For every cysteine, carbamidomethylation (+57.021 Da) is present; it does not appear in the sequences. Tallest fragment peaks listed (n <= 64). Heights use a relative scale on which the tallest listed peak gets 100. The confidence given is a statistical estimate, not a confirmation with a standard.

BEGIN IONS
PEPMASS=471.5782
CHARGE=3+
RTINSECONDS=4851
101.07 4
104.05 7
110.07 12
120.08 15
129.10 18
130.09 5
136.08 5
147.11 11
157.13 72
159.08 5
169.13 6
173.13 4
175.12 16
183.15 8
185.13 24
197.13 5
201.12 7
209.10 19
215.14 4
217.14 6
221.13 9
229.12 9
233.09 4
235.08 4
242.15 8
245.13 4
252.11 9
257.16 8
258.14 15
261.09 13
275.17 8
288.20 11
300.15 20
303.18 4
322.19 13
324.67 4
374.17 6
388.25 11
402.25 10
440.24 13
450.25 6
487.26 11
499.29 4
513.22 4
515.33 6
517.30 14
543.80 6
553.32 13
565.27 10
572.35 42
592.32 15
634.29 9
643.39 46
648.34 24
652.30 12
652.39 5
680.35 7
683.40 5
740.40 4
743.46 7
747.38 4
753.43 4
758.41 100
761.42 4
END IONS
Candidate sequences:
#1 AHLQDSLMEIQK (99%)
Mods: none
Elemental formula: C60H101N17O20S
Calculated mass: 1411.7129 Da
Mass error: -0.1 ppm
Matched intensity: 30%
Backbone bonds with an ion: 10 of 11
Precursor neutral mass: 1411.713 Da
Annotation: 101.07: imm(Q), 104.05: imm(M), 110.07: imm(H), 129.10: y1-H2O, 130.09: y1-NH3, 147.11: y1, 209.10: b2, 257.16: y2-H2O, 258.14: y2-NH3, 275.17: y2, 322.19: b3, 324.67: y5++, 374.17: int(LME), 388.25: y3, 450.25: b4, 487.26: int(LMEI), 499.29: y4-H2O, 517.30: y4, 565.27: b5, 634.29: b6-H2O, 648.34: y5, 652.30: b6, 747.38: b7-H2O, 761.42: y6

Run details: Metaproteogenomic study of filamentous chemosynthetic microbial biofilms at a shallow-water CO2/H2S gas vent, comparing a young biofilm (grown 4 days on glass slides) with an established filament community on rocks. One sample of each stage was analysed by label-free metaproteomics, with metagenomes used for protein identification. Protease used: trypsin.